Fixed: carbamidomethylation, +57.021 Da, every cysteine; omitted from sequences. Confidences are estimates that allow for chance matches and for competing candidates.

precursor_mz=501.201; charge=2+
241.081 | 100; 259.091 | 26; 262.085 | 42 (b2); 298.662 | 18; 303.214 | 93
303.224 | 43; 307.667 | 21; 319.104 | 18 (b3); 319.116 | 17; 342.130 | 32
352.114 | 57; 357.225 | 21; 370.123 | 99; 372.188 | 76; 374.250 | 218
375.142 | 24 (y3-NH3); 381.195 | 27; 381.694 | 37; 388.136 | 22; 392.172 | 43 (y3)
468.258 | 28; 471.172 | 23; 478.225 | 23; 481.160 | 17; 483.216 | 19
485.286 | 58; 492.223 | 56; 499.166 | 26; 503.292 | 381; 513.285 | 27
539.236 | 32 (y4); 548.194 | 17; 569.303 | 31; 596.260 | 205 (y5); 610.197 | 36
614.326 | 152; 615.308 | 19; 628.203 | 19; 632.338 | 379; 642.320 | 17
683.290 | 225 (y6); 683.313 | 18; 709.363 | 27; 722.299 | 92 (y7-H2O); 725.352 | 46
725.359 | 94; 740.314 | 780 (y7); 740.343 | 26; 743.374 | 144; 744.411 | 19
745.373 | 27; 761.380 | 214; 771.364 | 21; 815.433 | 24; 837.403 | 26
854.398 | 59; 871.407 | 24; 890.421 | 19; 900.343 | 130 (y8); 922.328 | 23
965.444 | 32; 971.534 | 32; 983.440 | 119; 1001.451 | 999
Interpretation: TCGSGFCGR (confident)
Molecular formula: C38H60N14O14S2 | Monoisotopic mass: 1000.3855 Da | Intensity explained: 27% | Bond coverage: 6 of 8 | Residues whose order the peaks leave open: C7-R9

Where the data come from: Organism: Mus musculus. Sample details: material: bone marrow myeloma cells; treatment: immunoprecipitation with anti-YBX1 antibody; extract: YBX1 immunoprecipitate, in-gel trypsin digest. The enzyme used for digestion was trypsin. Mass spectrometer Q Exactive HF, fragmentation CID.